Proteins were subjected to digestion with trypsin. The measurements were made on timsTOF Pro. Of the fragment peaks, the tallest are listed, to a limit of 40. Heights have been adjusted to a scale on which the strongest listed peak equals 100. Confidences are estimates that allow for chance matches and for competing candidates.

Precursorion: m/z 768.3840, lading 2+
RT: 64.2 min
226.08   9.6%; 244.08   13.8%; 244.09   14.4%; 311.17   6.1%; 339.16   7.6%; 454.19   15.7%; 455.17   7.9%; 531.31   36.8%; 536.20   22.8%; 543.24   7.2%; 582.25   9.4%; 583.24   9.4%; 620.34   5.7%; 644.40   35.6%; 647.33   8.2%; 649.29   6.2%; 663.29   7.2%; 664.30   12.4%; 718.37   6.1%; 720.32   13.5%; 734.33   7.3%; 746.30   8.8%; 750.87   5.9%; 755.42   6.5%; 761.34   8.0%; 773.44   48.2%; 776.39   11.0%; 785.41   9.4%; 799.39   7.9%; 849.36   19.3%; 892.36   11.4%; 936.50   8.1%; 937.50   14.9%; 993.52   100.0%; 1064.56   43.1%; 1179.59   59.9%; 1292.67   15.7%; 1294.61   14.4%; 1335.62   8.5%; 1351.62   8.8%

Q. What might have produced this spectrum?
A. ENIDAGYEIAEIAK (99%)

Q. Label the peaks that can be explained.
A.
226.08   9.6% b2-H2O+; 244.08   13.8% none; 244.09   14.4% b2+; 311.17   6.1% none; 339.16   7.6% b3-H2O+; 454.19   15.7% b4-H2O+; 455.17   7.9% b4-NH3+; 531.31   36.8% y5+; 536.20   22.8% none; 543.24   7.2% b5+; 582.25   9.4% b6-H2O+; 583.24   9.4% b6-NH3+; 620.34   5.7% none; 644.40   35.6% y6+; 647.33   8.2% none; 649.29   6.2% none; 663.29   7.2% none; 664.30   12.4% none; 718.37   6.1% none; 720.32   13.5% none; 734.33   7.3% none; 746.30   8.8% b7-NH3+; 750.87   5.9% none; 755.42   6.5% none; 761.34   8.0% none; 773.44   48.2% y7+; 776.39   11.0% none; 785.41   9.4% none; 799.39   7.9% none; 849.36   19.3% none; 892.36   11.4% b8+; 936.50   8.1% y8+; 937.50   14.9% none; 993.52   100.0% y9+; 1064.56   43.1% y10+; 1179.59   59.9% y11+; 1292.67   15.7% y12+; 1294.61   14.4% none; 1335.62   8.5% none; 1351.62   8.8% none